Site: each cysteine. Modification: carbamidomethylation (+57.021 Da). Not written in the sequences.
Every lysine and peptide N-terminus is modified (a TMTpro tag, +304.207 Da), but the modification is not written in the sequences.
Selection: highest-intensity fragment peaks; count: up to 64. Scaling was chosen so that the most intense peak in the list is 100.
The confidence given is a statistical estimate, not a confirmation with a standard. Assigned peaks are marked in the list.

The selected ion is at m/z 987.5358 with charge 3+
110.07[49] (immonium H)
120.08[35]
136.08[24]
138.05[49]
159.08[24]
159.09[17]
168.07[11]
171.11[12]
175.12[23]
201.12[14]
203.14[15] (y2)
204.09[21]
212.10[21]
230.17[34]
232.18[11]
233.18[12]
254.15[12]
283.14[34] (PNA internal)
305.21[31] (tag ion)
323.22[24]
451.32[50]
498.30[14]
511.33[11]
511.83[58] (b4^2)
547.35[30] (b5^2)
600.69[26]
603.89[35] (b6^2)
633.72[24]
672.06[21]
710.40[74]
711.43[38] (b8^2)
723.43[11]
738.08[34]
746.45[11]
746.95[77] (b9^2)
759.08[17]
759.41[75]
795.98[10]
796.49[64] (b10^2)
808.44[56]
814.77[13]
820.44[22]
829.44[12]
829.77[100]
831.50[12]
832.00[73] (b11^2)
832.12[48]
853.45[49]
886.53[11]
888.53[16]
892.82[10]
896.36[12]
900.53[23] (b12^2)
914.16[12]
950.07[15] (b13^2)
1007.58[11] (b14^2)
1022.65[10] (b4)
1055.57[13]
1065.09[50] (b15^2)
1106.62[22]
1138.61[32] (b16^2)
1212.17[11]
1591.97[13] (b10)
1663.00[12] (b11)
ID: KVADALTNAVAHVDDM[Oxidation]PNALSAL [highly likely, 95%]
Modified residues: oxidation on M16; Elemental formula: C116[13C]14H216N30[15N]4O41S; Calculated mass: 2959.5934 Da; Mass error: -2.6 ppm; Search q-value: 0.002; From protein: Hemoglobin subunit alpha (HBA1, P69905); Position in protein: 62-84

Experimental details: Organism of origin: Homo sapiens. Protein digestion was performed with trypsin. The fragmentation method was HCD, and the measurements were made on Orbitrap Exploris 480.